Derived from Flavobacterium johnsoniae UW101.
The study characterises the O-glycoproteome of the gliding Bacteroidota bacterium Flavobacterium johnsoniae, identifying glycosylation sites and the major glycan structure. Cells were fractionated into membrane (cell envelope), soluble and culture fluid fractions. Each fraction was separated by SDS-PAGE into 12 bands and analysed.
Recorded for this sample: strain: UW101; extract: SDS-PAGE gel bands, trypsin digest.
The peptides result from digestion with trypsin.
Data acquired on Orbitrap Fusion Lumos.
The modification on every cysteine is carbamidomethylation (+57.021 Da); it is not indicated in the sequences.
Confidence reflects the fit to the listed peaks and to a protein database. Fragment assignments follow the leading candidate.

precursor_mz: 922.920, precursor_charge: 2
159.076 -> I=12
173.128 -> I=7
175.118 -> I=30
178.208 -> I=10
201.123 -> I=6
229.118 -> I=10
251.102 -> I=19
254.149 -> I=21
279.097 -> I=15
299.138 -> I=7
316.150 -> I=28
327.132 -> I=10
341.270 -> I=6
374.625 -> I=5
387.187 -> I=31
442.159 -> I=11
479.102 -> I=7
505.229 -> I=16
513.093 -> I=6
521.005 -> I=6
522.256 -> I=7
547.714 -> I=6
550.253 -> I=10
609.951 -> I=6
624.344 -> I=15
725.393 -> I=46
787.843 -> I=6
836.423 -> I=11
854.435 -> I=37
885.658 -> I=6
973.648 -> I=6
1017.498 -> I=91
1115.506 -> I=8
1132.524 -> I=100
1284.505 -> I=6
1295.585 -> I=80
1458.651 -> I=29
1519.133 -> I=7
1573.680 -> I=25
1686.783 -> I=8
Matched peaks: y1 = 175.118, y5 = 624.344, y6 = 725.393, y7 = 854.435, y8 = 1017.498, y9 = 1132.524, y10 = 1295.585, y11 = 1458.651, y12 = 1573.680, b2 = 159.076, b4 = 387.187, b5 = 550.253, y7-H2O = 836.423, y9-NH3 = 1115.506, b3-H2O = 254.149, a5 = 522.256, SL-CO internal = 173.128, SL internal = 201.123, LD internal = 229.118, DY-CO internal = 251.102, DY internal = 279.097, YY-CO internal = 299.138, SLD internal = 316.150, YY internal = 327.132, DYY internal = 442.159
Call: ASLDYYDYETGTYKR
Match confidence: 0.99
Modified residues: none
Theoretical neutral mass: 1843.8265 Da
Matched intensity: 86%
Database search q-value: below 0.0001
Protein's organism: Flavobacterium johnsoniae
Measured neutral mass: 1843.825 Da